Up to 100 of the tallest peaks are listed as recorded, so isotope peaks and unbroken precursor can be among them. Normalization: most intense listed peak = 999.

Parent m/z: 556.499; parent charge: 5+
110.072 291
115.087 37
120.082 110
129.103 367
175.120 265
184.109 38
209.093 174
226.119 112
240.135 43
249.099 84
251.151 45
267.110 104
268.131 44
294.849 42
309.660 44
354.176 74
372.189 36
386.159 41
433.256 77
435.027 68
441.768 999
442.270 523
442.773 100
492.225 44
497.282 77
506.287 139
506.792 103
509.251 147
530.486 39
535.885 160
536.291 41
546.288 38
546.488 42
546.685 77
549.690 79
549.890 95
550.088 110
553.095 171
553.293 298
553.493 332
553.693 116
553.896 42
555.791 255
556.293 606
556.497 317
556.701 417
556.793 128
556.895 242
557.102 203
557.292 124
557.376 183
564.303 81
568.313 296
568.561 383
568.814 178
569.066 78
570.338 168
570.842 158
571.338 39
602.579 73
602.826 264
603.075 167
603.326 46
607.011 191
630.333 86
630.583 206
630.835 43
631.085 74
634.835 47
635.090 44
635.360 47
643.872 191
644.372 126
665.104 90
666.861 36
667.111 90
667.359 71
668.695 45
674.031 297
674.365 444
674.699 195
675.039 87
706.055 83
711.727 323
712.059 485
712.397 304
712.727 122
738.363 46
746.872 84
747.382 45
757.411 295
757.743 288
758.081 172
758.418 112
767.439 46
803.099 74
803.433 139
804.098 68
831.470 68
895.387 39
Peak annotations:
y1	175.12
y7++	441.77
y7+++	294.85
y8++	506.29
y9++	570.34
y10++	643.87
y13++	831.47
y16+++	674.03
y17+++	711.73
y18+++	757.41
y19+++	803.10
b3	372.19
b4	509.25
b12++	746.87
y7-NH3++	433.26
y8-H2O++	497.28
y10-NH3++	635.36
b2-NH3	226.12
b3-H2O	354.18
b4-NH3	492.23
b12-NH3++	738.36
prec-NH3^5	553.10
prec^5	556.50
Imm-H	110.07
Imm-F	120.08
y7++ isotope	442.27
y7++ 2nd isotope	442.77
y8++ isotope	506.79
prec-NH3^5 isotope	553.29
prec-NH3^5 2nd isotope	553.49
prec-NH3^5 3rd isotope	553.69
prec^5 isotope	556.70
y9++ isotope	570.84
y10++ isotope	644.37
y16+++ isotope	674.37
y16+++ 2nd isotope	674.70
y16+++ 3rd isotope	675.04
y17+++ isotope	712.06
y17+++ 2nd isotope	712.40
y17+++ 3rd isotope	712.73
y18+++ isotope	757.74
y18+++ 2nd isotope	758.08
y18+++ 3rd isotope	758.42
y19+++ isotope	803.43
Candidate sequences:
  NKEHHLSDREFVFKEPQQVVRR (99%)
Modified residues: none
Chemical formula: C122H192N40O35
Theoretical neutral mass: 2777.4474 Da
Backbone bonds with an ion: 10 of 21
Protein: Alpha-ketoglutarate-dependent dioxygenase alkB homolog 3 (ALKBH3, Q96Q83)
Protein positions: 44-65
Organism: Homo sapiens
Order not shown by the fragments: N1-E3, S7-R9, E10-V12, P16-R21

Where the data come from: The biological source of the sample is Homo sapiens. The protease here was trypsin. The technique used to fragment the peptides was HCD.